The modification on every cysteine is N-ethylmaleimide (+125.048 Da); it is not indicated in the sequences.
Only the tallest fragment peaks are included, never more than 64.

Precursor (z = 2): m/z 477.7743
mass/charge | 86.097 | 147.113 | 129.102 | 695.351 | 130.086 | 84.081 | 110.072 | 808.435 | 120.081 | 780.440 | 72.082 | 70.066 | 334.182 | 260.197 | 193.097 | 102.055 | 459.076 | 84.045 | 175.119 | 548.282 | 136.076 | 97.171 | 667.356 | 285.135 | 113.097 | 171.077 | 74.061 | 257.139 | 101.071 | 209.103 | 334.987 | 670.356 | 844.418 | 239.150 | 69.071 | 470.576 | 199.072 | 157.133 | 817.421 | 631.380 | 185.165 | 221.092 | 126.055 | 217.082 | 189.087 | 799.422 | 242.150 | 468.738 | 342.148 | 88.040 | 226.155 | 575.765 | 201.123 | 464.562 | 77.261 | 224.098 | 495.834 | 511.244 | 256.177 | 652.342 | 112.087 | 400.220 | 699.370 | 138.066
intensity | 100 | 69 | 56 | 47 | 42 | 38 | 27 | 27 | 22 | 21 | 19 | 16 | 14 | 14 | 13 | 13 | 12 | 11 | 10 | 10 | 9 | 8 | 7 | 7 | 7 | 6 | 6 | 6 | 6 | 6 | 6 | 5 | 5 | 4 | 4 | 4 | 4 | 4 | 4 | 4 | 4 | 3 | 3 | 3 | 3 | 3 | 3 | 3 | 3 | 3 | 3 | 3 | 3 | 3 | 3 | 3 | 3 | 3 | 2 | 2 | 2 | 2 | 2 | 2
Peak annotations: 72.08 -> imm V, 84.05 -> imm E-18, 84.08 -> imm K-17, 86.10 -> imm L/I, 102.06 -> imm E, 112.09 -> imm R-17, 120.08 -> imm F, 129.10 -> y1-18, 130.09 -> y1-17, 136.08 -> imm Y, 147.11 -> y1, 239.15 -> b2-17, 256.18 -> b2, 260.20 -> y2, 548.28 -> b4, 667.36 -> a5, 695.35 -> b5, 699.37 -> y5, 780.44 -> a6, 808.44 -> b6
Possible sequences:
#1 VREYFIK [85%]
#2 none of these [15%]
Modified residues: none
Calculated mass: 953.5335 Da
Mass error: +0.6 ppm
Bonds covered: 4 of 6
Measured neutral mass: 953.534 Da
Order not shown by the fragments: V1-R2, E3-Y4

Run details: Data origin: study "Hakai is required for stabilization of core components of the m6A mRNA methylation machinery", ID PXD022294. Organism(s): Drosophila melanogaster. Recorded for this sample: strain: S2R+; material: cells; genotype: control knockdown (lacZ dsRNA). Proteins were subjected to digestion with trypsin. These are HCD spectra acquired on Q Exactive Plus.